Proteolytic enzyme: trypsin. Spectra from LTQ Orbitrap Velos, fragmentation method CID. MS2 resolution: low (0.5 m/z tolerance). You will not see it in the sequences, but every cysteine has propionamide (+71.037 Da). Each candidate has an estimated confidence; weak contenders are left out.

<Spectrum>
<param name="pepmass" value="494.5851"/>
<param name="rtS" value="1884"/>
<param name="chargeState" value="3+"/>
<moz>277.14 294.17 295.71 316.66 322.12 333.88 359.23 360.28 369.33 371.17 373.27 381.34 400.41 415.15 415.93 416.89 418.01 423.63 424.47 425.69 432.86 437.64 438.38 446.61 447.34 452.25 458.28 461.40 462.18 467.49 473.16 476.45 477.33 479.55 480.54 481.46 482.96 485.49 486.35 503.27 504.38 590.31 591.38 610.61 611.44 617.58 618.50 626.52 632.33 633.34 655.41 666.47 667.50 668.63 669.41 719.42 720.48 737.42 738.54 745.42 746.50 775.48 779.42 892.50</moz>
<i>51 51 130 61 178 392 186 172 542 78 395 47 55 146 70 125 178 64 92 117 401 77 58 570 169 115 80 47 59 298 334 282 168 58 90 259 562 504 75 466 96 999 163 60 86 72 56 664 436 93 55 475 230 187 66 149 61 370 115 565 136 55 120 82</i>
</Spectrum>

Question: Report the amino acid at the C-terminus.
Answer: K (lysine).

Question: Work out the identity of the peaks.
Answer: 590.31 y6 | 295.71 y6++ | 737.42 y7 +F | 369.33 y7++ | 425.69 y8++ +I | 632.33 b5 | 316.66 b5++ | 745.42 b6 +I | 373.27 b6++ | 892.50 b7 +F | 446.61 b7++ | 416.89 y8-H2O++ | 481.46 b8-H2O++ or y9-H2O++ | 503.27 y5 or b4 | 591.38 y6 isotope | 633.34 b5 isotope | 738.54 y7 isotope | 746.50 b6 isotope

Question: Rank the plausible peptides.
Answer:
1. M[Oxidation]NKLEIFSGNANK - secure

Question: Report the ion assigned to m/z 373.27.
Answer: mz=373.27; ion=b6++; description=the first 6 residues (MNKLEI), charge 2+

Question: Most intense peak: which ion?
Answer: Ion y6 is the peak at m/z 590.31: the last 6 residues (SGNANK), charge 1+.

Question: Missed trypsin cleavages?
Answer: Missed cleavages: 1; C-terminal to K3.

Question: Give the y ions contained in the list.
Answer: y6, y7 and y8.